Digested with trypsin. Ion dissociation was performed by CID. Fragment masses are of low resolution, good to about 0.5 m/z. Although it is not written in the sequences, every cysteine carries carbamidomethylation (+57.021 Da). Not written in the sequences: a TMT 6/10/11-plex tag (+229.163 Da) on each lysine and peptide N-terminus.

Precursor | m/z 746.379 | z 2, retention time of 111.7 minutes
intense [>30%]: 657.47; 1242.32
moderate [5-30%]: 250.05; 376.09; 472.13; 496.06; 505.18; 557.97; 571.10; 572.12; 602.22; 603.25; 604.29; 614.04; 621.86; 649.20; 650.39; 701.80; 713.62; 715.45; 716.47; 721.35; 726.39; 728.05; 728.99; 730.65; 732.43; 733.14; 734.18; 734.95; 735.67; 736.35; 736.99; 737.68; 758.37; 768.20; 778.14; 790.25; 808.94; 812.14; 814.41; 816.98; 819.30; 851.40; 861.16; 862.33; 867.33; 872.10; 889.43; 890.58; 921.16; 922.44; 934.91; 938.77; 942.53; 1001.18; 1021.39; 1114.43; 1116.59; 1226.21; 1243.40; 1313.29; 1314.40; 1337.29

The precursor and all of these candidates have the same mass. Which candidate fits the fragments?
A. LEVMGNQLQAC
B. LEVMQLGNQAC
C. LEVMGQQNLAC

(A)
In terms of matched b and y ions, the counts are 10 for A, 8 for B and 8 for C.

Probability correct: 99%
Explained peaks: y2 at 250.05 | b2 at 472.13 | b3 at 571.10 | b3 isotope at 572.12 | y6 at 733.14 | p-H2O++ at 736.99 | y7 at 790.25 | y8 at 921.16 | b7 at 1001.18 | b8 at 1114.43 | b9 at 1242.32 | b9 isotope at 1243.40 | b10 at 1313.29 | b10 isotope at 1314.40